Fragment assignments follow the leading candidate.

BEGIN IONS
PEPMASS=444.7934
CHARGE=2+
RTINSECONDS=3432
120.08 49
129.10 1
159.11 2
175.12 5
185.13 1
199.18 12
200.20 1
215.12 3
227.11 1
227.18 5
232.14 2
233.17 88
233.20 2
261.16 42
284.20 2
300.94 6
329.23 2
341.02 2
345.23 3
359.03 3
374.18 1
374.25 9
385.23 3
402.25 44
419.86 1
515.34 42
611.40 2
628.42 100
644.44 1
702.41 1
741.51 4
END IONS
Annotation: 175.12 is y1 +R | 232.14 is y2 +G | 345.23 is y3 +L | 402.25 is y4 +G | 515.34 is y5 +I | 628.42 is y6 +L | 741.51 is y7 +I | 261.16 is b2 +FI | 374.25 is b3 +L | 215.12 is y2-NH3 | 385.23 is y4-NH3 | 611.40 is y6-NH3 | 233.17 is a2 | 199.18 is IL-CO internal | 227.18 is IL internal | 284.20 is LIG internal | 120.08 is immonium F
Putative IDs:
1) FILIGLGR (99%)
Elemental formula: C43H73N11O9 | Monoisotopic mass: 887.5593 Da | Share of listed intensity explained: 94% | Bond coverage: 7 of 7 | Source protein: Putative phosphatidylglycerol lysyltransferase (BTBSAS_260009, A0A1D2JS79) | Location: 378-385 | Measured neutral mass: 887.572 Da | Order taken from the database: none

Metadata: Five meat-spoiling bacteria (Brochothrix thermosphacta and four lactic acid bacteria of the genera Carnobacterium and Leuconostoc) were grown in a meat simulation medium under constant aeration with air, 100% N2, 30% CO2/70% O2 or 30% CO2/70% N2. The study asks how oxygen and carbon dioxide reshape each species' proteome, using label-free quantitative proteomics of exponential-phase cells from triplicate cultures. The sample: material: bacterial cells; medium: meat simulation medium; time: exponential growth phase. Digested with trypsin. Fragmentation: HCD; instrument: Q Exactive HF-X.